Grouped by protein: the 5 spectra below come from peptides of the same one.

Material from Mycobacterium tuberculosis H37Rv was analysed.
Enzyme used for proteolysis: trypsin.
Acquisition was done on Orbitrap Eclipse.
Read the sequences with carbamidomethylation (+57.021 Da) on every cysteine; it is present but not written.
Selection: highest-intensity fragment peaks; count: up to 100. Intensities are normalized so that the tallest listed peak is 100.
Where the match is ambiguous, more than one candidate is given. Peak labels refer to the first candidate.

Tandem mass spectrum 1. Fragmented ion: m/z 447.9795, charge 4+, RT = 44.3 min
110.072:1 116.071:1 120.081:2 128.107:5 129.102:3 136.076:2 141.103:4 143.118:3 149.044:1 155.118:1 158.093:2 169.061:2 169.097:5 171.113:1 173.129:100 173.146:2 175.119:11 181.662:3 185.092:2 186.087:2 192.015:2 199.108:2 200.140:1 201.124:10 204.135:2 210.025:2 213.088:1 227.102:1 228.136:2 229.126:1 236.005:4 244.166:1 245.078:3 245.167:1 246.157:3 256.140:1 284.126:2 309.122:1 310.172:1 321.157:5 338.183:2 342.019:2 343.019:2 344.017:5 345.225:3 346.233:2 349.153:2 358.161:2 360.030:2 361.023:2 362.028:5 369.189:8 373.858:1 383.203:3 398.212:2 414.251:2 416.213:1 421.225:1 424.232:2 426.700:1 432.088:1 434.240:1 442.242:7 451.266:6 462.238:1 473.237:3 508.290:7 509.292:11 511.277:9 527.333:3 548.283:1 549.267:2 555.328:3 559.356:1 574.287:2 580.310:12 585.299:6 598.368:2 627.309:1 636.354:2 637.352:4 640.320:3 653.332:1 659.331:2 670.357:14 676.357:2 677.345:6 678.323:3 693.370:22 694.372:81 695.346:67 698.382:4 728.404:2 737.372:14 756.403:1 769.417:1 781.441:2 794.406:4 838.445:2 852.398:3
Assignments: 175.119 = y1 +R, 246.157 = y2 +A, 511.277 = y5 +GAH, 256.140 = y5++, 640.320 = y6 +E, 737.372 = y7 +P, 369.189 = y7++, 852.398 = y8 +D, 426.700 = y8++, 373.858 = y11+++ +PAV, 442.242 = b4, 555.328 = b5 +L, 670.357 = b6 +D, 838.445 = b8 +PA, 158.093 = y1-NH3, 229.126 = y2-NH3, 424.232 = b4-H2O, 653.332 = b6-NH3, 659.331 = b13-H2O++, 695.346 = b14-NH3++, 527.333 = a5, 284.126 = DPA internal, 110.072 = immonium H
Match: RPSTLDPAVDPEGAHAR
Posterior probability: 0.99
Competing matches: none in contention
Another precursor seems to contribute: SIGQYVAR, 2+, precursor 447.25. Ions: 201.124 = b2, 345.225 = y3, 508.290 = y4, 549.267 = b5, 693.370 = y6

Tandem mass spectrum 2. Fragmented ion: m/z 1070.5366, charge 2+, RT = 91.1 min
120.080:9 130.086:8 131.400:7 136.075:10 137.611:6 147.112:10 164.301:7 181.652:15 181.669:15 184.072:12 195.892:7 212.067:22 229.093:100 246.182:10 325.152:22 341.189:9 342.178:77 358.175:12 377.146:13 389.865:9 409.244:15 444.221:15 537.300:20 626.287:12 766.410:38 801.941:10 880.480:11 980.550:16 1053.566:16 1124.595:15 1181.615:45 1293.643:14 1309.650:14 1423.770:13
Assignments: 147.112 = y1 +K, 246.182 = y2 +V, 409.244 = y3 +Y, 537.300 = y4 +Q, 766.410 = y6 +TQ, 980.550 = y8 +TI, 1124.595 = y10 +GS, 1181.615 = y11 +G, 229.093 = b2 +NN, 342.178 = b3 +L, 130.086 = y1-NH3, 212.067 = b2-NH3, 325.152 = b3-NH3, 358.175 = TQQ internal, 377.146 = FGGD internal, 120.080 = immonium F, 136.075 = immonium Y
Match: NNLFGGDLQGGSTITQQYVK
Posterior probability: 0.99
Competing matches: none in contention

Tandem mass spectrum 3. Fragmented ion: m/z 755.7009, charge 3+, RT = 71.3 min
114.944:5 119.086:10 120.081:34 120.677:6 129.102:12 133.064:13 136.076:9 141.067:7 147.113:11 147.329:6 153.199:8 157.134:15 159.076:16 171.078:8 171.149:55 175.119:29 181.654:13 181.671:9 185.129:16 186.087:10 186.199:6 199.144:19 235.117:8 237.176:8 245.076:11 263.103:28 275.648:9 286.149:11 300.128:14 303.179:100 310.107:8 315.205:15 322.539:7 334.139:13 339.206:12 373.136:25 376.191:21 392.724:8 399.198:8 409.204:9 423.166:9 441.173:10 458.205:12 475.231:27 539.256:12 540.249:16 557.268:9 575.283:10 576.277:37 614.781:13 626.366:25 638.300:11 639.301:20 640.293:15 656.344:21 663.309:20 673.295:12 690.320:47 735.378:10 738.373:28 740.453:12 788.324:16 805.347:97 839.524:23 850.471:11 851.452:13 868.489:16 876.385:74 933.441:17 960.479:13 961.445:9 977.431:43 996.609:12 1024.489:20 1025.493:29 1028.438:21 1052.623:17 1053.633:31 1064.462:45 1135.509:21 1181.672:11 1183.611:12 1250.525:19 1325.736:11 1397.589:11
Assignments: 175.119 = y1 +R, 303.179 = y2 +Q, 475.231 = y4 +GD, 576.277 = y5 +T, 690.320 = y6 +N, 805.347 = y7 +D, 876.385 = y8 +A, 977.431 = y9 +T, 1064.462 = y10 +S, 1135.509 = y11 +A, 1250.525 = y12 +D, 1397.589 = y13 +F, 199.144 = b2 +VV, 656.344 = b7, 868.489 = b9 +VL, 286.149 = y2-NH3, 458.205 = y4-NH3, 673.295 = y6-NH3, 788.324 = y7-NH3, 339.206 = b4-H2O, 639.301 = b7-NH3, 738.373 = b8-NH3, 850.471 = b9-H2O, 851.452 = b9-NH3, 1183.611 = b12-H2O, 171.149 = a2, 141.067 = SA-H2O internal, 159.076 = SA internal, 186.087 = AN internal, 263.103 = FD internal, 300.128 = NGQ internal, 334.139 = FDA internal, 376.191 = LFD internal, 399.198 = NGQV internal, 120.081 = immonium F
Match: VVSANGQVLFDASTADNTGDQR
Posterior probability: 0.99
Competing matches: none in contention

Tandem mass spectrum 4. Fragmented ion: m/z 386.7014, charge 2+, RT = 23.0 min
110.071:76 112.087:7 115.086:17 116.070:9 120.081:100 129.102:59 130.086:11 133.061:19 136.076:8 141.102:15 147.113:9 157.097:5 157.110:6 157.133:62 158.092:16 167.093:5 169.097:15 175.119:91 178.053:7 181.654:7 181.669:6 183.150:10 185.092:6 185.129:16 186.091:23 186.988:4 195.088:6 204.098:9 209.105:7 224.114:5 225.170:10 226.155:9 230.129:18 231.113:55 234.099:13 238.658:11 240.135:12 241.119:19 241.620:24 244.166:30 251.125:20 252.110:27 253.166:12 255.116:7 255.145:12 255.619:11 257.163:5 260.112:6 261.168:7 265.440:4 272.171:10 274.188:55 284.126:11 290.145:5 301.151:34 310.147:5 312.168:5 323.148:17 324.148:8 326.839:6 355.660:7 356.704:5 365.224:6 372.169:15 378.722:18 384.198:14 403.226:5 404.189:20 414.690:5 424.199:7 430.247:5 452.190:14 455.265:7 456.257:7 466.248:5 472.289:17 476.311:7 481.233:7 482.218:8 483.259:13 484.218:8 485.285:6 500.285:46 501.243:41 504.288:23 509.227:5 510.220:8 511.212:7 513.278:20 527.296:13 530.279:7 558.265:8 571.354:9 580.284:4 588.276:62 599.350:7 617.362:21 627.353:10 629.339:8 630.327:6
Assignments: 175.119 = y1 +R, 290.145 = y2 +D, 404.189 = y3 +N, 501.243 = y4 +P, 251.125 = y4++, 588.276 = y5 +S, 185.129 = b2 +AL, 483.259 = b5 +SPN, 157.110 = y1-H2O, 158.092 = y1-NH3, 484.218 = y4-NH3, 157.133 = a2, 244.166 = a3, 455.265 = a5, 112.087 = immonium R-NH3
Match: ALSPNDR
Posterior probability: 0.99
Competing matches: none in contention

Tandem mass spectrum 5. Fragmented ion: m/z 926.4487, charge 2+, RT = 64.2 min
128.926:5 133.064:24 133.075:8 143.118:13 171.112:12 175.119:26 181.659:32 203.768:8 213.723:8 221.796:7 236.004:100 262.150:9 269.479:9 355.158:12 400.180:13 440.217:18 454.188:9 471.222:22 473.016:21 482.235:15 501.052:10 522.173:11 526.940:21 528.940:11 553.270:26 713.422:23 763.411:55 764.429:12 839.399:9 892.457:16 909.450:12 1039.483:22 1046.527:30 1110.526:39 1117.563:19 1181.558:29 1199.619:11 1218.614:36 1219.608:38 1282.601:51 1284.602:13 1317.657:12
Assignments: 175.119 = y1 +R, 262.150 = y2 +S, 482.235 = y4 +GY, 553.270 = y5 +A, 763.411 = y7 +PI, 892.457 = y8 +E, 1039.483 = y9 +M[+15.9949], 1110.526 = y10 +A, 1181.558 = y11 +A, 1282.601 = y12 +T, 171.112 = b2 +AV, 471.222 = b5 +ADN, 1046.527 = y10-CH4SO, 1117.563 = y11-CH4SO, 1218.614 = y12-CH4SO, 454.188 = b5-NH3, 143.118 = a2, 400.180 = VADN internal, 1219.608 = y12-CH4SO isotope
Match: AVADNVTAAM[+15.9949]EPIAGYSR
Posterior probability: 0.99
Competing matches: none in contention

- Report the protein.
  Penicillin-binding protein 1A (ponA1, P71707).

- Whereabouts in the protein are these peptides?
  NNLFGGDLQGGSTITQQYVK (234-253), RPSTLDPAVDPEGAHAR (335-351), ALSPNDR (364-370), VVSANGQVLFDASTADNTGDQR (626-647), AVADNVTAAMEPIAGYSR (651-668).

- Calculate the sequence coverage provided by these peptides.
  The sequence coverage is 84 of 820 residues, equal to 10%.